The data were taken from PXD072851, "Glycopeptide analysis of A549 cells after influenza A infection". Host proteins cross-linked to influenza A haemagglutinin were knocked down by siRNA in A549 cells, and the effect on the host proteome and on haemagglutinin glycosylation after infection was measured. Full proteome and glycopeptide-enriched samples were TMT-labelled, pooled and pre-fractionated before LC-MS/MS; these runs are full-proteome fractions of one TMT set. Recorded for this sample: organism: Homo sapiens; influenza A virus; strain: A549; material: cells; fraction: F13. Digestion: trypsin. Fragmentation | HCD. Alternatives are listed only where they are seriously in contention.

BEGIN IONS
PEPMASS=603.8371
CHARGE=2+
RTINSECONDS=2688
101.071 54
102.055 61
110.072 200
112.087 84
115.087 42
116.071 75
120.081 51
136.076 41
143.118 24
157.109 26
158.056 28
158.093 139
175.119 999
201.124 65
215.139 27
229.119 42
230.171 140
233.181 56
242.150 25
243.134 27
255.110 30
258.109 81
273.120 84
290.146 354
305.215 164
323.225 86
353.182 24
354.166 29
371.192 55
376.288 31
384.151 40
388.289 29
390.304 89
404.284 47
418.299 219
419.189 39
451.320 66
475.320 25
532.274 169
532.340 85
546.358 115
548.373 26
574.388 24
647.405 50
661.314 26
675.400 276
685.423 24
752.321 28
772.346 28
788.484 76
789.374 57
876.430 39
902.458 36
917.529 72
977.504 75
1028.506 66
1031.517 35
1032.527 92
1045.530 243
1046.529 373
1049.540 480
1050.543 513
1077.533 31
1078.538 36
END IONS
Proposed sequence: (tmtpro)-IQELEDR
Reliability: fair, 75%
Competing matches: (tmtpro)-LQEIEDR - speculative, 20%
Measured neutral mass: 1205.660 Da
Identified fragments (best match): 175.119: y1, 290.146: y2, 675.400: b3, 418.299: b1, 532.274: y4, 305.215: tag ion, 158.093: y1-NH3, 546.358: b2, 390.304: a1, 273.120: y2-NH3, 112.087: immonium R-NH3, 258.109: QE internal, 788.484: b4, 917.529: b5, 102.055: immonium E, 789.374: y6, 371.192: QEL internal, 101.071: immonium Q, 647.405: a3, 419.189: y3, 772.346: y6-NH3, 243.134: EL internal, 215.139: EL-CO internal, 661.314: y5, 157.109: y1-H2O, 353.182: QEL-H2O internal